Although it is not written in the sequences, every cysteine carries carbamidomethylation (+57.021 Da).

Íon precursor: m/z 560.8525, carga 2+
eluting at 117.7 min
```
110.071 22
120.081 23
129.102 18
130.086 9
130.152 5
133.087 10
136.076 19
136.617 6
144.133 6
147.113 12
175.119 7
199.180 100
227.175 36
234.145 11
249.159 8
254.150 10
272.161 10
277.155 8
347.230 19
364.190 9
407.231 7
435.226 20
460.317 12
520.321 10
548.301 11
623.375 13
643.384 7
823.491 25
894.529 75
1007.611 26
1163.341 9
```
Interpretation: ILASLYILSK
Confidence: very high
Next best: none in contention
Theoretical neutral mass: 1119.6903 Da | Bonds covered: 8 of 9 | From protein: Elongation factor Tu, mitochondrial (TUF1, P02992)
Fragment matches:
- 129.102: y1-18
- 130.086: y1-17
- 136.076: immonium Y
- 147.113: y1
- 199.180: a2
- 227.175: b2
- 234.145: y2
- 249.159: int(LY-28)
- 254.150: int(LAS-18)
- 272.161: int(LAS)
- 277.155: int(LY)
- 347.230: y3
- 435.226: int(ASLY)
- 460.317: y4
- 623.375: y5
- 643.384: b6-18
- 823.491: y7
- 894.529: y8
- 1007.611: y9

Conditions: Sample origin: Saccharomyces cerevisiae. Sample conditions: material: mitochondria. For digestion, trypsin was used. Mass spectrometer used: Orbitrap Exploris 480.